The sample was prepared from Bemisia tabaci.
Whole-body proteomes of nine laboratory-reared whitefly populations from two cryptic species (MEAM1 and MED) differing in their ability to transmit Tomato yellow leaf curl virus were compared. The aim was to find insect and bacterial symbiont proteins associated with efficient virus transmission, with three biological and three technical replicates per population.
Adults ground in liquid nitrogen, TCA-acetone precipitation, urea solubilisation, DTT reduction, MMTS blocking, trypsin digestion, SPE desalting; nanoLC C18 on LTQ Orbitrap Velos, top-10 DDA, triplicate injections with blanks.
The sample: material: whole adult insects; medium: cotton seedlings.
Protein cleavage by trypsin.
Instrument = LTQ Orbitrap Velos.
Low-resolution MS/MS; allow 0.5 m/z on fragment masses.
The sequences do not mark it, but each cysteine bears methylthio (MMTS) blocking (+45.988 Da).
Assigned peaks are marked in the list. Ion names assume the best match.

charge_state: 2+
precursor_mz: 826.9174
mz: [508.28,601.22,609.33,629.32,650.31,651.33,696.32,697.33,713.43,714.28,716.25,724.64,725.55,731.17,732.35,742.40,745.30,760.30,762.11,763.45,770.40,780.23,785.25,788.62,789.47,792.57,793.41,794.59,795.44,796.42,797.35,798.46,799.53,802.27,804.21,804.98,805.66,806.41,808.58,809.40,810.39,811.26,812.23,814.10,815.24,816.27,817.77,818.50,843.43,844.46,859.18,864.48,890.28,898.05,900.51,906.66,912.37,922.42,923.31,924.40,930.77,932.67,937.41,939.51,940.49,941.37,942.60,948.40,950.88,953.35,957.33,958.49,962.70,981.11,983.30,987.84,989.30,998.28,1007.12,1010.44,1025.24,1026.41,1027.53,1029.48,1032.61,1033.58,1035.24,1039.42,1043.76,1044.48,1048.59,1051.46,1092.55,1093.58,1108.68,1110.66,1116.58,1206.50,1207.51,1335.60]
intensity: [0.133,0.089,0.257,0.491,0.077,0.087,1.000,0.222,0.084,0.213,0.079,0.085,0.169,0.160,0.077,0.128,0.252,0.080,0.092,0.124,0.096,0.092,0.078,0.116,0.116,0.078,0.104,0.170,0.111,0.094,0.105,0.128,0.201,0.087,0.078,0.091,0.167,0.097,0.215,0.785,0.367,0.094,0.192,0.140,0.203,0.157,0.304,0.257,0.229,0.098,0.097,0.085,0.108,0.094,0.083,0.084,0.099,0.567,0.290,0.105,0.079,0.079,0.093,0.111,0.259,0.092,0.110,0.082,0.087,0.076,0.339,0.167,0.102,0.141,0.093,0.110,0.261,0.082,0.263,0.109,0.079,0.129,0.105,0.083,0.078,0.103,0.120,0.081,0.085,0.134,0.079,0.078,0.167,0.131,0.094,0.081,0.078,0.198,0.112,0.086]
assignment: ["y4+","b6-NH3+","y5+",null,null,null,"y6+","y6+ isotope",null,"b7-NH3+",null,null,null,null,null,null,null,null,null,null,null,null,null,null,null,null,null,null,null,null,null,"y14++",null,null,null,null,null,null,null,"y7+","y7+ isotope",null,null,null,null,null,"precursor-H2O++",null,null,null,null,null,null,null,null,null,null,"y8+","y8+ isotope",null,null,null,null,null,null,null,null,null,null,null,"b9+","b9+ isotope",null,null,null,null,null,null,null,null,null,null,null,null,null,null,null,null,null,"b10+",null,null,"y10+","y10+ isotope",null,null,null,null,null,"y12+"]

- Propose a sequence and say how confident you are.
  GM(ox)LENGLLLSTFADR
Certainty: 99%
Alternative assignments: nothing close

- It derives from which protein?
  Succinate dehydrogenase assembly factor 2, mitochondrial (BEMITA_LOCUS8052, A0A9P0F5S4), residues 70 to 84.

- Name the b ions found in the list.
  b9 and b10.